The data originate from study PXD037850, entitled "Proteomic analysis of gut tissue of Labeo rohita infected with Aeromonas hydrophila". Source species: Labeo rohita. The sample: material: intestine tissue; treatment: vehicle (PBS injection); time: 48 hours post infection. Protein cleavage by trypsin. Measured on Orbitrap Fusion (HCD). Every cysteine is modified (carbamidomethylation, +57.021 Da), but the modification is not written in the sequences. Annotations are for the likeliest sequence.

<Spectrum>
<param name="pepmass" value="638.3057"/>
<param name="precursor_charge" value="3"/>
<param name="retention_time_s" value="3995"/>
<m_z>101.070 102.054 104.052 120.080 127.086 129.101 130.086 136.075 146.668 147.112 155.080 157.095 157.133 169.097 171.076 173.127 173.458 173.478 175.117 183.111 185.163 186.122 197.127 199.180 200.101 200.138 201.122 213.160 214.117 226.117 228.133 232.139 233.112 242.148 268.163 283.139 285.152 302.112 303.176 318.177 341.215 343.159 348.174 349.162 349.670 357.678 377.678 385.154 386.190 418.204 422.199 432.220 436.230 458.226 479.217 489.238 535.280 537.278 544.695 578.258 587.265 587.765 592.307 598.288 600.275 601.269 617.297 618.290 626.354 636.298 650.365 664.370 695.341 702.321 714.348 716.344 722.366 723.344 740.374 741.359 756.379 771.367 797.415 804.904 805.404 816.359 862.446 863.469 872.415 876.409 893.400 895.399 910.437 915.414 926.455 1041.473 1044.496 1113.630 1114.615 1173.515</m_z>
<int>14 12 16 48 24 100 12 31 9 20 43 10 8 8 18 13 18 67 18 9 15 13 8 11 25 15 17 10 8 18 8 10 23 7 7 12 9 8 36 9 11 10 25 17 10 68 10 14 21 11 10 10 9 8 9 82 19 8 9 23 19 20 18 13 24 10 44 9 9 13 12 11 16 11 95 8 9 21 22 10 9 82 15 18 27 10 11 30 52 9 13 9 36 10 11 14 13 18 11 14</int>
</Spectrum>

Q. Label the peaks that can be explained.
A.
m/z 101.070: imm Q
m/z 102.054: imm E
m/z 104.052: imm M
m/z 127.086: a2
m/z 155.080: b2
m/z 175.117: y1
m/z 200.138: int(NI-CO)
m/z 226.117: int(PQ)
m/z 228.133: int(NI)
m/z 232.139: y2
m/z 268.163: b3
m/z 283.139: int(GPQ)
m/z 285.152: int(LGN)
m/z 302.112: int(PGM[+15.9949])
m/z 303.176: y3
m/z 349.162: y7-NH3++
m/z 357.678: y7++
m/z 377.678: y8-NH3++
m/z 386.190: y8++
m/z 422.199: b5-NH3
m/z 432.220: y4
m/z 489.238: y5
m/z 535.280: b6-NH3
m/z 578.258: y12-H2O++
m/z 587.265: y12++
m/z 587.765: y12++ 13C
m/z 592.307: b7-NH3
m/z 600.275: y6-NH3
m/z 617.297: y6
m/z 714.348: y7
m/z 722.366: b8-H2O
m/z 723.344: b8-NH3
m/z 740.374: b8
m/z 771.367: y8
m/z 872.415: y9
m/z 1041.473: b11
m/z 1173.515: y12

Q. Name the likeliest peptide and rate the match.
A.
* GPLGNIGMPGM[+15.9949]TGPQGEAGR (confidence 98%)

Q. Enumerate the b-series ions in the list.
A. b2, b3, b8 and b11.

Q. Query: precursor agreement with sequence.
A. Error in ppm: +1.1 (calculated m/z 638.3050).

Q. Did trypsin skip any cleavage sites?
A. Missed cleavages: none.

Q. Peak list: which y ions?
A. y1, y2, y3, y4, y5, y6, y7, y8, y9 and y12.